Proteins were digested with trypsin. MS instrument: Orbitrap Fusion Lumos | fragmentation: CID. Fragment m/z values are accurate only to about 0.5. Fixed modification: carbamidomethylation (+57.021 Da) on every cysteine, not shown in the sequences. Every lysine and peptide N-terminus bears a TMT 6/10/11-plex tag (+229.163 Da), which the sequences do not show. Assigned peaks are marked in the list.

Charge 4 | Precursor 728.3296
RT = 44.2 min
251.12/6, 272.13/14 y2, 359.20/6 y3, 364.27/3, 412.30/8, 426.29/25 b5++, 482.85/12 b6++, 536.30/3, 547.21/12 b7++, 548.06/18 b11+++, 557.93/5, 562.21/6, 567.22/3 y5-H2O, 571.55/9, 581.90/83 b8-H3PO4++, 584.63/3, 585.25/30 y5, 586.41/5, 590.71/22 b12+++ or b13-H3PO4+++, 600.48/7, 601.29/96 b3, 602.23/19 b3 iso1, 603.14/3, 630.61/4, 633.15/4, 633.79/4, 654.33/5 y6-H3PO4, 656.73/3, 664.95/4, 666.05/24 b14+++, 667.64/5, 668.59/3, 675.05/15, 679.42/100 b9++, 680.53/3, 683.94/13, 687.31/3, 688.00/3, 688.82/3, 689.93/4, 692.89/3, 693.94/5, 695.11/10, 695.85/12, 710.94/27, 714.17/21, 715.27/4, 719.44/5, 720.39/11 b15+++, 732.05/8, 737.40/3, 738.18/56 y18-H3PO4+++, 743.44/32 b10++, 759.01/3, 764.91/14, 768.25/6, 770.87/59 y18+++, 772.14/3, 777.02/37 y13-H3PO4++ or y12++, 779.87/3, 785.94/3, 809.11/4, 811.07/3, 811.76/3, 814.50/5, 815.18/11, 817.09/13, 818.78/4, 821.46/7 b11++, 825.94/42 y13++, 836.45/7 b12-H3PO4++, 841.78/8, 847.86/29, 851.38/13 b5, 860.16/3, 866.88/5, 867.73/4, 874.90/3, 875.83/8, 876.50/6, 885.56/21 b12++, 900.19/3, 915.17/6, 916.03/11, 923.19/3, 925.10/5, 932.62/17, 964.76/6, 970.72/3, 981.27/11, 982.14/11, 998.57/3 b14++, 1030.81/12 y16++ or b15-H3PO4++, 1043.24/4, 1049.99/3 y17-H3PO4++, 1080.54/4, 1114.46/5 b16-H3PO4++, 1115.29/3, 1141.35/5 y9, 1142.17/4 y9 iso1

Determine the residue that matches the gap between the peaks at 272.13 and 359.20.
Gap 87.07: serine (S), residue mass 87.03.

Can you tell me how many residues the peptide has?
It has 21 residues.

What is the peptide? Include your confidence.
QQDLHLES[Phospho]PQRQPEYS[Phospho]PESPR [0.95]

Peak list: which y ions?
y2, y3, y5, y9, y13 and y18.

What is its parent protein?
Coiled-coil domain-containing protein 86 (CCDC86, Q9H6F5), residues 95 to 115.

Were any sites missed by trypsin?
Missed sites: 1, after R11.

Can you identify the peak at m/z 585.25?
m/z 585.25 is due to y5, that is, the last 5 residues (PESPR), charge 1+.